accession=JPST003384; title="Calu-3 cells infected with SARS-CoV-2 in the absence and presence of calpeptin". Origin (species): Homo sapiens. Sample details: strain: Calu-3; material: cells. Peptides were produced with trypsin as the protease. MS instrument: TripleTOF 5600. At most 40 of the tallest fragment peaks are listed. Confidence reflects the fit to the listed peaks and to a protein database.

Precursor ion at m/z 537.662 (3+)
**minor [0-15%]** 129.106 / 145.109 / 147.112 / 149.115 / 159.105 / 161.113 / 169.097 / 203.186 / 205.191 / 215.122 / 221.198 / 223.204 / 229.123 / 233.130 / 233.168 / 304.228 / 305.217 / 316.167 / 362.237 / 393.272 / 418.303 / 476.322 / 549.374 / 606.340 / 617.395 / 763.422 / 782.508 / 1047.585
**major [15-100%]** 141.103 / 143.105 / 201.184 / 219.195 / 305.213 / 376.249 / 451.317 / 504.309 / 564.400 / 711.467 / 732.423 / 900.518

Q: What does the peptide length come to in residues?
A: It contains 9 residues.

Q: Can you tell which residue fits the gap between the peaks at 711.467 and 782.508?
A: Gap of 71.041 observed, consistent with residue mass 71.037 for alanine (A).

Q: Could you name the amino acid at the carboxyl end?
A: Lysine, symbol K.

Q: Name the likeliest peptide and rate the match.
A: (+304.21)-AQLDPAFIK(+304.21) (99%)

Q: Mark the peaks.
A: 141.103 (internal PA-28) | 169.097 (internal PA) | 305.213 (cleaved tag) | 316.167 (internal PAF) | 376.249 (b1) | 451.317 (y1) | 476.322 (a2) | 504.309 (b2) | 564.400 (y2) | 617.395 (b3) | 711.467 (y3) | 732.423 (b4) | 782.508 (y4) | 900.518 (b6) | 1047.585 (b7)

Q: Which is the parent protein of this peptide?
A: 3-mercaptopyruvate sulfurtransferase (MPST, P25325), residues 156 to 164.

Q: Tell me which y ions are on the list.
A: y1, y2, y3 and y4.

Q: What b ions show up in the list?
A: b1, b2, b3, b4, b6 and b7.